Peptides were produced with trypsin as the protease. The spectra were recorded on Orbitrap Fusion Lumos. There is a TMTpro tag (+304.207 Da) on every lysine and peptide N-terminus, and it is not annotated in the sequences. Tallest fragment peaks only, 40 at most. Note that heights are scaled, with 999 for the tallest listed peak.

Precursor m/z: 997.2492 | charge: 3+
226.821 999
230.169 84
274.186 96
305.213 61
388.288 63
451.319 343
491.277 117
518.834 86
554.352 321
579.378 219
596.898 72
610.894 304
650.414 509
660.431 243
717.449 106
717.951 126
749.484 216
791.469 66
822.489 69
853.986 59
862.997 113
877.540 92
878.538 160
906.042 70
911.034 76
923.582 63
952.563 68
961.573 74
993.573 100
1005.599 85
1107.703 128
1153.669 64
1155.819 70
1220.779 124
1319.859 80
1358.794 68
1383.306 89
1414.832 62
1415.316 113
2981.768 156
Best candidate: ADKIAIVNM(ox)GSLFQQVAQK
Conf.: 99%
Modifications: oxidation on M9; Molecular formula: C115[13C]21H228N28[15N]6O37S; Monoisotopic mass: 2988.7252 Da; Error: +0.2 ppm; Intensity explained: 58%; Backbone bonds with an ion: 14 of 18; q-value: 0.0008; Neutral mass: 2988.726 Da; Specificity: one end was not made by the enzyme; Order not shown by the fragments: A1-D2, M9-S11, L12-F13
Assigned peaks: 305.21 (whole tag); 451.32 (y1); 491.28 (b2); 518.83 (b4 2+); 554.35 (b5 2+); 579.38 (y2); 610.89 (b6 2+); 650.41 (y3); 660.43 (b7 2+); 717.45 (b8 2+); 717.95 (b8 2+ M+1); 749.48 (y4); 853.99 (b11-H2O 2+); 863.00 (b11 2+); 877.54 (y5); 911.03 (b12-NH3 2+); 923.58 (b3); 1005.60 (y6); 1107.70 (b5); 1220.78 (b6); 1319.86 (b7)